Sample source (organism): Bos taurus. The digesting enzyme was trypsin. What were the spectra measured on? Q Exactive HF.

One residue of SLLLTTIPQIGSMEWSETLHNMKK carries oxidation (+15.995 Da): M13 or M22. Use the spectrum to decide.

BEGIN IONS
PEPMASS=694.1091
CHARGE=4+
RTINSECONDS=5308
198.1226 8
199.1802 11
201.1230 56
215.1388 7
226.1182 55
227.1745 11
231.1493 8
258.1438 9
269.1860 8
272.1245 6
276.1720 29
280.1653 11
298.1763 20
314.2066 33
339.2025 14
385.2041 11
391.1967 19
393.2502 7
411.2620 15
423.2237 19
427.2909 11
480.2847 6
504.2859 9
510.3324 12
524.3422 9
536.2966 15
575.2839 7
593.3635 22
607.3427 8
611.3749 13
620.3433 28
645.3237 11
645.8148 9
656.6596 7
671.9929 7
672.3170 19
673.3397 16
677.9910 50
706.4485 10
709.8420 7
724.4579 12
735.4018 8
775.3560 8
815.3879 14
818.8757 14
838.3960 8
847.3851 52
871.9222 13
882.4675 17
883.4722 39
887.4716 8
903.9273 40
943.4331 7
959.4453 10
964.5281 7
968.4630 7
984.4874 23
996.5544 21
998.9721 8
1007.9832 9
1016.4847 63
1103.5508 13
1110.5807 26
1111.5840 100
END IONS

y(10)²⁺ at 645.3237, y(5) at 673.3397 and y(9) at 1103.5508 will fit M22 but will not fit M13. The modified site is M22, giving SLLLTTIPQIGSMEWSETLHNM[Oxidation]KK.

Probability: 99%
Peak annotations: 198.1226 -> internal PQ-CO | 199.1802 -> internal LL-CO | 201.1230 -> b(2) | 215.1388 -> internal LT | 226.1182 -> internal PQ | 227.1745 -> internal LL | 258.1438 -> internal IGS | 314.2066 -> b(3) | 339.2025 -> internal IPQ | 385.2041 -> y(6)-NH3²⁺ | 427.2909 -> b(4) | 510.3324 -> b(5)-H2O | 611.3749 -> b(6)-H2O | 645.3237 -> y(10)²⁺ | 673.3397 -> y(5) | 677.9910 -> y(17)³⁺ | 709.8420 -> y(11)²⁺ | 724.4579 -> b(7)-H2O | 775.3560 -> y(12)²⁺ | 815.3879 -> y(14)-CH4SO²⁺ | 818.8757 -> y(13)²⁺ | 847.3851 -> y(14)²⁺ | 887.4716 -> y(7) | 903.9273 -> y(15)²⁺ | 959.4453 -> y(16)-NH3²⁺ | 984.4874 -> y(17)-CH4SO²⁺ | 1016.4847 -> y(17)²⁺ | 1103.5508 -> y(9) | 1110.5807 -> b(20)-H2O²⁺
Probable co-eluting peptide: FKDIFQAIFEK [z=2] - 276.1720 -> b(2) | 391.1967 -> b(3) | 423.2237 -> y(3) | 607.3427 -> y(5) | 735.4018 -> y(6) | 882.4675 -> y(7)